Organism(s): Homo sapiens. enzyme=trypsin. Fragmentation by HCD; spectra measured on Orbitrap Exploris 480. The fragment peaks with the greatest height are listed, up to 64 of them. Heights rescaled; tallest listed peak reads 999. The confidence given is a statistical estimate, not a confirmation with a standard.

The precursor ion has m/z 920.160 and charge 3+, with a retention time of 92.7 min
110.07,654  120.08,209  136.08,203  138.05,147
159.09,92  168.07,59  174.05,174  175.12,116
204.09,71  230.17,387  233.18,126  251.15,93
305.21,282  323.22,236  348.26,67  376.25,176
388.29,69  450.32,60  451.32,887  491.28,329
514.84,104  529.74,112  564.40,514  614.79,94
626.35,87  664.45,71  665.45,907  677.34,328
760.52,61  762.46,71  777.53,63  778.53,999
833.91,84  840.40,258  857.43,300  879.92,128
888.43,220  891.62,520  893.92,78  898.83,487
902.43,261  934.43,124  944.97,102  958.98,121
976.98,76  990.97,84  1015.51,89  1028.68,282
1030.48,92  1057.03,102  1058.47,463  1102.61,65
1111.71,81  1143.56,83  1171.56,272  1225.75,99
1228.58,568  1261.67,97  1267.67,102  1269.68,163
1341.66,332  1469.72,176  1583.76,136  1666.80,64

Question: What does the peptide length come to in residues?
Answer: It contains 18 residues.

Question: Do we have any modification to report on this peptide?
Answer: Yes. Modification entry: a TMTpro tag on the N-terminus, dioxidation on W6, oxidation on M12 and a TMTpro tag on K18.

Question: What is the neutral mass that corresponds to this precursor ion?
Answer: 2757.458 Da, where the mass equals 3 times (m/z − 1.00728).

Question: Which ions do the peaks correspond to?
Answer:
110.07	Imm-H
136.08	Imm-Y
159.09	Imm-W
251.15	int. HL
305.21	cleaved tag
348.26	a1
376.25	b1
451.32	y1
491.28	b2
514.84	y6^2+
564.40	y2
665.45	y3
677.34	b4
760.52	y4-18
778.53	y4
840.40	b5
891.62	y5
898.83	prec-64^3+
934.43	b13^2+
990.97	b14^2+
1028.68	y6
1030.48	a6
1058.47	b6
1111.71	y7-64
1143.56	a7
1171.56	b7
1225.75	y8-64
1228.58	b8
1341.66	b9
1469.72	b10
1583.76	b11
1666.80	b12-64

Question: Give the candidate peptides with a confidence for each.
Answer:
  (tmtpro)-ADGEYW(diox)LGLQNM(ox)HLLTLK(tmtpro): 90%

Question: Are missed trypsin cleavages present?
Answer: None were missed.

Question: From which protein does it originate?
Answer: Microfibril-associated glycoprotein 4 (MFAP4, P55083), residues 106 to 123.